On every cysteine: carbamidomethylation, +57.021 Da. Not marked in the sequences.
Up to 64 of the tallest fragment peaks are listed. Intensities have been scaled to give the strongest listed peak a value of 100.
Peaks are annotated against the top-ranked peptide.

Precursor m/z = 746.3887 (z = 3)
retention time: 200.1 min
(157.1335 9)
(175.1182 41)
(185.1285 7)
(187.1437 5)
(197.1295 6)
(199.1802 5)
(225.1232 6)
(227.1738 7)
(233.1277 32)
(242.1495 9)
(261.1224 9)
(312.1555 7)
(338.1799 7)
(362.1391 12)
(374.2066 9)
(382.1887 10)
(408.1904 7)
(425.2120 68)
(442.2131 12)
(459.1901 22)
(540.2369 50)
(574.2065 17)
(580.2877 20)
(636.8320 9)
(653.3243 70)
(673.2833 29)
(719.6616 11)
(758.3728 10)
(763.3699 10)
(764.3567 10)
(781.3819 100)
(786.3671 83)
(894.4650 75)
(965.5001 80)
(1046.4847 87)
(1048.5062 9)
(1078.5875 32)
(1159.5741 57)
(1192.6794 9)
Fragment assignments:
175.1182  y1
338.1799  y2
425.2120  y3
540.2369  y4
653.3243  y5
781.3819  y6
894.4650  y7
965.5001  y8
1078.5875  y9
786.3671  b7
1046.4847  b9
1159.5741  b10
408.1904  y3-NH3
763.3699  y6-H2O
764.3567  y6-NH3
382.1887  y6-H2O++
758.3728  a7
157.1335  int. LA-CO
185.1285  int. LA
197.1295  int. VP
199.1802  int. LL-CO
227.1738  int. LL
233.1277  int. PY-CO
242.1495  int. IQ
261.1224  int. PY
312.1555  int. PDV
362.1391  int. DVM[Oxidation]
374.2066  int. PYL
459.1901  int. PDVM[Oxidation]
673.2833  int. PDVM[Oxidation]DV
Leading candidate: LPDVM[Oxidation]DVPYLLAIQLDSYR (prob. 0.99)
Mods: oxidation on M5
Intensity explained: 91%
Cleavages seen: 11 of 18
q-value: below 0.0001
Observed mass: 2236.144 Da
Order taken from the database: L1-V7, P8-Y9

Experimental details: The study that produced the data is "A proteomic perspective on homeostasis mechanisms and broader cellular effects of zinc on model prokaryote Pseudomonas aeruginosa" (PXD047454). The material is from Pseudomonas aeruginosa PAO1. Sample conditions: material: cells; medium: M9 minimal medium; time: 16 h (mid-log phase). Protease used: trypsin. Instrument used: Q Exactive.